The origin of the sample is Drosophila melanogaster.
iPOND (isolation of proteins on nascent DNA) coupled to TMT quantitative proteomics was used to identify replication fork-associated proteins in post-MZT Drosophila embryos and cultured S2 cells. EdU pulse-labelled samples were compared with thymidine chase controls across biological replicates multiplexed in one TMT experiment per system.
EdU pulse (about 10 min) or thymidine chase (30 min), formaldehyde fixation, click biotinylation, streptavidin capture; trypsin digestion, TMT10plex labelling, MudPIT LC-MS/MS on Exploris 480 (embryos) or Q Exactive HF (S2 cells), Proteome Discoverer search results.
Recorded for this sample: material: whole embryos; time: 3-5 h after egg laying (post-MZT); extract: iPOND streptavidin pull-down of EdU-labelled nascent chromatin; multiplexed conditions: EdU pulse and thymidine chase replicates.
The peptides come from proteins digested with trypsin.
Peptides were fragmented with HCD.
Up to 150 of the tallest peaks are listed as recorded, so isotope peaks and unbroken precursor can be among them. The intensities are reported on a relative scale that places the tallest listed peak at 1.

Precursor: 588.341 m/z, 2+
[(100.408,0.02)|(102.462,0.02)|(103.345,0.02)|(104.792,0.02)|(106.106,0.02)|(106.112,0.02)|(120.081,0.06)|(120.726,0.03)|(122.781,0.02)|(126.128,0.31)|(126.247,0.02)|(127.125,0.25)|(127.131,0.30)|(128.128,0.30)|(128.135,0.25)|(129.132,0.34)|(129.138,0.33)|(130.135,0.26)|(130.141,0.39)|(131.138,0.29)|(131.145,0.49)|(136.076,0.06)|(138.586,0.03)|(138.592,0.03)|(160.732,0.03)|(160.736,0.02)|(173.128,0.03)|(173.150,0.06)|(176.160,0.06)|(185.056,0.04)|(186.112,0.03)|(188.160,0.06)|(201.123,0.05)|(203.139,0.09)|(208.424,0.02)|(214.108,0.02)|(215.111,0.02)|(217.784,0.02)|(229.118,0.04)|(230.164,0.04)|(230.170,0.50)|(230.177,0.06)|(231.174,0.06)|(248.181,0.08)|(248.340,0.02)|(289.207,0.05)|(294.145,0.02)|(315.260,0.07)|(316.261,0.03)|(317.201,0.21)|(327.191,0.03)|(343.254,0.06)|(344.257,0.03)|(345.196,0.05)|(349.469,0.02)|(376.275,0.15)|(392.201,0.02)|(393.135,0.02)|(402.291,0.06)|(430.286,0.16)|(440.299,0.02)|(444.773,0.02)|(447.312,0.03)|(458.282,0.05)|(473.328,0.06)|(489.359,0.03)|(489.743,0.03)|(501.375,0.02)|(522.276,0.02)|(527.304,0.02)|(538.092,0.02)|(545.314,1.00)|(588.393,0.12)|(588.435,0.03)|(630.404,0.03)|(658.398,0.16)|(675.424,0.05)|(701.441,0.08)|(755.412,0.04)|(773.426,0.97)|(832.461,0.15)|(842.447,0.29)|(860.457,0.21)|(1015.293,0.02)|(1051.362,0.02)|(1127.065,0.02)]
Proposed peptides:
1. [TMT6plex]-SLDLDSIIA - 99%
PTMs: a TMT 6/10/11-plex tag on the N-terminus
Chemical formula: C49[13C]4H91N10[15N]O18
Share of listed intensity explained: 78%
Backbone bonds with an ion: 7 of 8
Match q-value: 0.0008
From protein: Keratin, type II cytoskeletal 1 (KRT1, P04264)
Residues: 344-352
Precursor neutral mass: 1174.667 Da
Specificity: one end was not made by the enzyme
Order not fixed by the main ion series: I8-A9
Peaks accounted for: 126.128 [reporter ion], 127.125 [reporter ion], 127.131 [reporter ion], 128.128 [reporter ion], 128.135 [reporter ion], 129.132 [reporter ion], 129.138 [reporter ion], 130.135 [reporter ion], 130.141 [reporter ion], 131.138 [reporter ion], 131.145 [reporter ion], 173.128 [SI-CO internal], 201.123 [SI internal], 203.139 [y2], 229.118 [LD internal], 230.170 [intact tag], 231.174 [intact tag isotope], 289.207 [a1], 317.201 [b1], 402.291 [a2], 430.286 [b2], 527.304 [b3-H2O], 545.314 [b3], 630.404 [a4], 658.398 [b4], 755.412 [b5-H2O], 773.426 [b5], 832.461 [a6], 842.447 [b6-H2O], 860.457 [b6]